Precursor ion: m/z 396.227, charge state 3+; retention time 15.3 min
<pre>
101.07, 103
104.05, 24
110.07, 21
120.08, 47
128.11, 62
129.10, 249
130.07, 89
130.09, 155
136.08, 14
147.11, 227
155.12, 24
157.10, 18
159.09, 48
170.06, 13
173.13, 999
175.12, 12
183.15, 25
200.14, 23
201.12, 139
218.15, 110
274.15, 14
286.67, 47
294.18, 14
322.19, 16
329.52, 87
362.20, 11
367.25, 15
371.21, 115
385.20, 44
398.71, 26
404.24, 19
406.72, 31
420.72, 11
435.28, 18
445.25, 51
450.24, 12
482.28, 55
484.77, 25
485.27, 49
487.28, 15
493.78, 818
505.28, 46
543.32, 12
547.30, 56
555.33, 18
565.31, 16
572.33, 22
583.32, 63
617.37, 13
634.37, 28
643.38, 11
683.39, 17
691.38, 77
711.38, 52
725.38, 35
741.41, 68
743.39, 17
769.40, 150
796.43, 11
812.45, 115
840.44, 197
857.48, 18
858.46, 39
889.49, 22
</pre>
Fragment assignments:
| m/z | ion |
|---|---|
| 147.11 | y1 +K |
| 218.15 | y2 +A |
| 404.24 | y3 +W |
| 505.28 | y4 +T |
| 889.49 | y7 +LRD |
| 445.25 | y7^2 |
| 493.78 | y8^2 +P |
| 329.52 | y8^3 |
| 201.12 | b2 +TV |
| 485.27 | b8^2 |
| 129.10 | y1-H2O |
| 130.09 | y1-NH3 |
| 200.14 | y2-H2O |
| 484.77 | y8-H2O^2 |
| 173.13 | a2 |
| 367.25 | int(PLR) |
| 482.28 | int(PLRD) |
| 583.32 | int(PLRDT) |
| 769.40 | int(PLRDTW) |
| 159.09 | imm(W) |
Possible sequences:
1) TVPLRDTWAK [99%]
Chemical formula: C54H87N15O15 | Calculated monoisotopic mass: 1185.6506 Da | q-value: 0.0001 | Source protein: Glutamine--tRNA ligase (glnS, A0A8S0VX68) | Species: Acididesulfobacillus acetoxydans | Precursor neutral mass: 1185.659 Da | Order taken from the database: T1-V2, L4-D6

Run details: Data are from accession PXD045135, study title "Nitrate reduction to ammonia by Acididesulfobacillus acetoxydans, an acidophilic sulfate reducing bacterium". The origin of the sample is Acididesulfobacillus acetoxydans. Recorded for this sample: strain: DSM 29876; material: cells; medium: anoxic basal medium with glycerol and yeast extract; time: mid-exponential phase; treatment: sulfate as electron acceptor (20 mM sulfate). The proteins were cleaved with trypsin. The spectra come from Orbitrap Exploris 480, and fragmentation was by HCD.